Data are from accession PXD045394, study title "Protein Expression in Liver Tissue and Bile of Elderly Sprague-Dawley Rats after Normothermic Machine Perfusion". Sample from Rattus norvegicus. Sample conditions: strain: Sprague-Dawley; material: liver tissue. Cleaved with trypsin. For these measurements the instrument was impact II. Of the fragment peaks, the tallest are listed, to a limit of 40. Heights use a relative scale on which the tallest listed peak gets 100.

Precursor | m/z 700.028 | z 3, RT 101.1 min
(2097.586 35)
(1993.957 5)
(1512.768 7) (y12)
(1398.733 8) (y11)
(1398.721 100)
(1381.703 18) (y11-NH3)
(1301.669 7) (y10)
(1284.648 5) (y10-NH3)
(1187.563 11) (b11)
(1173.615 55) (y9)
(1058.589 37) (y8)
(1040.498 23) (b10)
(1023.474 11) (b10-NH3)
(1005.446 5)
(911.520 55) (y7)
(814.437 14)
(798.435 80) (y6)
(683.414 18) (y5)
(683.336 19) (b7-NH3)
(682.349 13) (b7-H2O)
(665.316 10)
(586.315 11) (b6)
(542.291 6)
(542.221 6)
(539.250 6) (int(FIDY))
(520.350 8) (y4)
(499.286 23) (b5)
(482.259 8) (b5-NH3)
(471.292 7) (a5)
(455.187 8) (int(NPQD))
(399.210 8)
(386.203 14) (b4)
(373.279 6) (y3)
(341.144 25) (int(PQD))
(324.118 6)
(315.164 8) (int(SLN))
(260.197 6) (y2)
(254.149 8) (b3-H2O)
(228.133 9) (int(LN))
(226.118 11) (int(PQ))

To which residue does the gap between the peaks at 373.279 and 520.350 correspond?
The peaks are 147.071 apart, matching phenylalanine (F) with residue mass 147.068.

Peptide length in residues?
18 residues.

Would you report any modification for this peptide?
No reportable modification.

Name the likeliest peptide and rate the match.
ASLNLSNPQDFIDYFLIK - 99%

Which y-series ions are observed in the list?
y2, y3, y4, y5, y6, y7, y8, y9, y10, y11 and y12.

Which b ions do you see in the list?
b4, b5, b6, b10 and b11.

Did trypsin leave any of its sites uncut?
No missed sites.